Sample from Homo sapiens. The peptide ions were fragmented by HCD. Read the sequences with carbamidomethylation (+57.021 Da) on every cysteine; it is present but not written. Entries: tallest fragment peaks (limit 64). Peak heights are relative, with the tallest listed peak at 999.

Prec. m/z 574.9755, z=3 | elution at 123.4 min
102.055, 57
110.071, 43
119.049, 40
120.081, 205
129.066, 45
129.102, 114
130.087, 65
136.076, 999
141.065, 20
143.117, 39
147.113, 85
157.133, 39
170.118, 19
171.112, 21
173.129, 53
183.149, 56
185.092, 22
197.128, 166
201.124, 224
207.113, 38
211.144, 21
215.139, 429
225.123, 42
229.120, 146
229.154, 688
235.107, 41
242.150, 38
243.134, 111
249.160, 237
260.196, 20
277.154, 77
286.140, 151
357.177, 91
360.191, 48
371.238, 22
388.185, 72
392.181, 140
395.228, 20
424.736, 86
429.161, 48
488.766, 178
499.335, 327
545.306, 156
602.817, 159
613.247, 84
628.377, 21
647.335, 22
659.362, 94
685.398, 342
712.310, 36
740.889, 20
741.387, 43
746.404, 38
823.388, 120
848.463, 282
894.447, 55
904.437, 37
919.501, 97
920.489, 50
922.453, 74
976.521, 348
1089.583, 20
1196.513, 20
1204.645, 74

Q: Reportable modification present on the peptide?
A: No, none to report.

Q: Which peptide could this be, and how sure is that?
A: ELYIDIGAYGEPRVK [confident]

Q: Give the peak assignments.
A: 147.113 is y1, 499.335 is y4, 628.377 is y5, 685.398 is y6, 848.463 is y7, 424.736 is y7 2+, 919.501 is y8, 976.521 is y9, 488.766 is y9 2+, 545.306 is y10 2+, 602.817 is y11 2+, 659.362 is y12 2+, 740.889 is y13 2+, 243.134 is b2, 129.102 is y1-H2O, 130.087 is y1-NH3, 229.154 is y2-NH3, 225.123 is b2-H2O, 388.185 is b3-H2O, 102.055 is a1, 215.139 is a2, 129.066 is int GA, 143.117 is int IG-CO, 171.112 is int IG, 201.124 is int ID-CO, 207.113 is int AY-CO, 229.120 is int ID, 235.107 is int AY, 242.150 is int IGA, 249.160 is int LY-CO, 277.154 is int LY, 286.140 is int DIG, 357.177 is int DIGA, 392.181 is int YID, 136.076 is imm. Y

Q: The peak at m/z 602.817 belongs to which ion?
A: m/z 602.817 corresponds to y11 2+, i.e. the last 11 residues (DIGAYGEPRVK), charge 2+.

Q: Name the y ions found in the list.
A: y1, y4, y5, y6, y7, y8, y9, y10, y11, y12 and y13.